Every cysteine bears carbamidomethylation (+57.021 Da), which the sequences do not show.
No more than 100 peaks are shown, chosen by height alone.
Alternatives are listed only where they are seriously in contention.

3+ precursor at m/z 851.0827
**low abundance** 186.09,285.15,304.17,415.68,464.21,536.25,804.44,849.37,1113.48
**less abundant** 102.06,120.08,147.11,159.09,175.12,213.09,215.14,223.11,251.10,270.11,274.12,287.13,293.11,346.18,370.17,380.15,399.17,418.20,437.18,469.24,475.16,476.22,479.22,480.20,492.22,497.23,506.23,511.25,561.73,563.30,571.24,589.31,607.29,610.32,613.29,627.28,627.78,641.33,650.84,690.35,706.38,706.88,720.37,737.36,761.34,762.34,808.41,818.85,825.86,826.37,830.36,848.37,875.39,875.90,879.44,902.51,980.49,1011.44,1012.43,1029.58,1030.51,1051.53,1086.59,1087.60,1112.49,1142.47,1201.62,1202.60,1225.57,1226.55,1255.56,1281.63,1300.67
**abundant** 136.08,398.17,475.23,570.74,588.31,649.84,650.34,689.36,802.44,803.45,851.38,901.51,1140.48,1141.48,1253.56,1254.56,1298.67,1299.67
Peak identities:
ion	m/z
y1	175.12
y3	418.20
y4	475.23
y5	588.31
y6	689.36
y7	802.44
y8	901.51
y9	1029.58
y10	1086.59
y11	1201.62
y12	1298.67
y12^2	649.84
y13^2	706.38
y2-17	287.13
y12-17	1281.63
y12-17^2	641.33
y22-18^2	1202.60
b9-18^2	497.23
b19-17^2	1030.51
a1	102.06
int. GQ	186.09
int. PD	213.09
int. IT	215.14
int. SY-28	223.11
int. SY	251.10
int. PDG	270.11
int. GQV	285.15
int. YE	293.11
int. PDGQ	398.17
int. PDGQVI	610.32
imm(Y)	136.08
int. PDGQ 13C	399.17
y5 13C	589.31
y12^2 13C	650.34
y12^2 13C2	650.84
y13^2 13C	706.88
y7 13C	803.45
y8 13C	902.51
y10 13C	1087.60
y12 13C	1299.67
y12 13C2	1300.67
Best hit: (ac)-SSSSLEKSYELPDGQVITIGNER
Match confidence: highly likely
Theoretical neutral mass: 2550.2449 Da
Mass error: -7.3 ppm
Share of listed intensity explained: 54%
Observed mass: 2550.226 Da
Order not fixed by the main ion series: S1-E10, N21-E22

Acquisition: The analysed material came from Homo sapiens. Fragmentation was carried out by HCD.